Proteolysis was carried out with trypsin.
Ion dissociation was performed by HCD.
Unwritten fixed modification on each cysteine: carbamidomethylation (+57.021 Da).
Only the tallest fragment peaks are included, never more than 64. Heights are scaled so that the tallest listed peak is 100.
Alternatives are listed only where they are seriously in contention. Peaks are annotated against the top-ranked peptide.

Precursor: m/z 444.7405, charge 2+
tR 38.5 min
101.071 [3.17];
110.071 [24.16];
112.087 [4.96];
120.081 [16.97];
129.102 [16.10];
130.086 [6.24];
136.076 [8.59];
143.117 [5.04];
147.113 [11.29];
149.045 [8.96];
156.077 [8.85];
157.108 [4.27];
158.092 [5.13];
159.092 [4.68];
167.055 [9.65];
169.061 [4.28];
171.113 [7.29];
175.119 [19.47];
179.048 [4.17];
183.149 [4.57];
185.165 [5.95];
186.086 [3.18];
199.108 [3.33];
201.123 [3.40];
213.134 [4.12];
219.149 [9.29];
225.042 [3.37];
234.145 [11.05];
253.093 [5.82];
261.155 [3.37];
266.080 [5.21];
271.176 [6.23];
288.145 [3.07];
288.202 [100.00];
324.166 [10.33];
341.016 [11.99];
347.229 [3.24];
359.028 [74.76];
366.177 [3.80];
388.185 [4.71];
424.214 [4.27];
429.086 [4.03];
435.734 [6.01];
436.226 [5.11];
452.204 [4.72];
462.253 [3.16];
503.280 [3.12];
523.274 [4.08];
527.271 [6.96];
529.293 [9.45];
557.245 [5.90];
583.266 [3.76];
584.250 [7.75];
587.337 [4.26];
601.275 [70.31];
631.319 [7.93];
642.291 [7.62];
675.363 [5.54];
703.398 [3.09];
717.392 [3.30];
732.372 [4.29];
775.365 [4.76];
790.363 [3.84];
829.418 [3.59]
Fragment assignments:
175.119  y1
288.202  y2
631.319  y5
732.372  y6
601.275  b5
157.108  y1-H2O
158.092  y1-NH3
271.176  y2-NH3
583.266  b5-H2O
584.250  b5-NH3
435.734  parent-H2O++
436.226  parent-NH3++
112.087  immonium R-NH3
Leading candidate: RTPMDLR
Est. probability: 95%
Molecular formula: C36H65N13O11S | Calculated monoisotopic mass: 887.4647 Da | Mass error: +1.9 ppm | Matched intensity: 38% | Bond coverage: 4 of 6 | Precursor neutral mass: 887.466 Da | Order taken from the database: P3-D5